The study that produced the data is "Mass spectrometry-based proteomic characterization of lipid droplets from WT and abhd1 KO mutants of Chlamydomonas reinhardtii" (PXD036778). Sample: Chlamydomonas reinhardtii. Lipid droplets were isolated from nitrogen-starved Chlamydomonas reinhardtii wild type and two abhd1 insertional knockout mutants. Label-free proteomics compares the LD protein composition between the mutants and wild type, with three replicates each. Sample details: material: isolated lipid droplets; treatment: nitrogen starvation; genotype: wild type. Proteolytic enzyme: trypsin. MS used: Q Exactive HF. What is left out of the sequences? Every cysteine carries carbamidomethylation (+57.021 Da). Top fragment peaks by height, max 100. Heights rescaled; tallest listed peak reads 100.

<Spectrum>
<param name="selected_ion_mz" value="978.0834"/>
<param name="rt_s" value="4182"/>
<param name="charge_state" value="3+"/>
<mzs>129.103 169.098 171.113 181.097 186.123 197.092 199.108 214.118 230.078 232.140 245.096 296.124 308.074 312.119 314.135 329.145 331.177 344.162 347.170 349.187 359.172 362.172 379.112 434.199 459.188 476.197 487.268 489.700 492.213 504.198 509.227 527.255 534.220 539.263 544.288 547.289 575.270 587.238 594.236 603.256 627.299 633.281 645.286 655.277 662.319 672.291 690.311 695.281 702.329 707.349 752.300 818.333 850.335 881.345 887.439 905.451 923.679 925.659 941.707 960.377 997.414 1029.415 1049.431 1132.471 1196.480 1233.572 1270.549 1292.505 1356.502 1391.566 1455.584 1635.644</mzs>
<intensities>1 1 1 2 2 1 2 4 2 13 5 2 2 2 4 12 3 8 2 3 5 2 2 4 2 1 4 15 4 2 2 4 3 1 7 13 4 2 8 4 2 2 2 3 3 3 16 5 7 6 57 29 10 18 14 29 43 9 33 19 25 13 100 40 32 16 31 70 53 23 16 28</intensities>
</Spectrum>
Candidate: VNDPTYGKPGGFPM[+15.9949]VCM[+15.9949]APEGTCSDGR
How sure: 99%
Mods: oxidation on M14 and oxidation on M17
Elemental formula: C121H186N34O43S4
Monoisotopic mass: 2931.2296 Da
Share of listed intensity explained: 73%
Cleavages seen: 18 of 26
Taxon: Chlamydomonas reinhardtii
Observed mass: 2931.228 Da
Order not shown by the fragments: V1-N2, P4-T5, G7-K8, P9-F12, P13-M14, G26-R27
Fragment assignments: internal-AP = 169.098, internal-PT-CO = 171.113, internal-PT-H2O = 181.097, a2 = 186.123, b2-NH3 = 197.092, internal-PT = 199.108, b2 = 214.118, internal-ND = 230.078, y2 = 232.140, internal-PM[+15.9949] = 245.096, internal-DPT-H2O = 296.124, internal-CM[+15.9949] = 308.074, b3-NH3 = 312.119, internal-DPT = 314.135, b3 = 329.145, internal-PM[+15.9949]V = 344.162, y3 = 347.170, internal-YGK = 349.187, internal-PGGF = 359.172, internal-PTY = 362.172, internal-CM[+15.9949]A = 379.112, y4 = 434.199, y9 2+ = 489.700, internal-PM[+15.9949]VC = 504.198, b5-H2O = 509.227, b5 = 527.255, internal-PTYGK = 547.289, y5 = 594.236, a6 = 662.319, b6-H2O = 672.291, b6 = 690.311, y6 = 695.281, y7 = 752.300, y15-CH4SO 2+ = 818.333, y15 2+ = 850.335, y8 = 881.345, y9-H2O = 960.377, y19-CH4SO 2+ = 997.414, y19 2+ = 1029.415, y10 = 1049.431, y11-CH4SO = 1132.471, y11 = 1196.480, b12 = 1233.572, y12-CH4SO = 1292.505, y12 = 1356.502, y13-CH4SO = 1391.566, y13 = 1455.584